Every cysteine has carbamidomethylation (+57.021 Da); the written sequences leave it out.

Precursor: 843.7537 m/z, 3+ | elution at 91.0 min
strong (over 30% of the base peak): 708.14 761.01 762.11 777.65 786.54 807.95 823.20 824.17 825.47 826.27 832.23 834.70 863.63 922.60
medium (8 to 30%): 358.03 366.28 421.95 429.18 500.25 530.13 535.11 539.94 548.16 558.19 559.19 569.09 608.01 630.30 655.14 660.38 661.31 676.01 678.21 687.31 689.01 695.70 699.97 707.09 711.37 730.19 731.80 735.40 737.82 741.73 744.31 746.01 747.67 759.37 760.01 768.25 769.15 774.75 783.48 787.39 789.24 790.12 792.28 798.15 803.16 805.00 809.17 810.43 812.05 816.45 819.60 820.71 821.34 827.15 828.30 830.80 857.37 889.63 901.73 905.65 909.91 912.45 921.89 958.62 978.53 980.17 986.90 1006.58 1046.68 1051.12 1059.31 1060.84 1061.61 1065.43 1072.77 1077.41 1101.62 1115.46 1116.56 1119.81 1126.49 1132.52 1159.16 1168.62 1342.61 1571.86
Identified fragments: {"y4": 358.03, "y5": 429.18, "y6": 558.19, "y7": 687.31, "y9": 857.37, "y10": 958.62, "y12": 1116.56, "y22^2": 1119.81, "b10": 1101.62, "b12": 1342.61, "b15": 1571.86, "b18^2": 921.89, "b20^2": 1051.12, "b15-H2O^2": 777.65, "b17-H2O^2": 863.63, "y8 or b15^2": 786.54}
Candidate: YAGVTYADLFQLASATAVEEAGGPK (confidence 0.90)
Formula: C114H173N27O38; Precursor error: -1.7 ppm; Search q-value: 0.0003; Measured neutral mass: 2528.239 Da

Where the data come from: The proteins had been digested by trypsin. Precursors were fragmented using CID. MS2 resolution: low (0.5 m/z tolerance).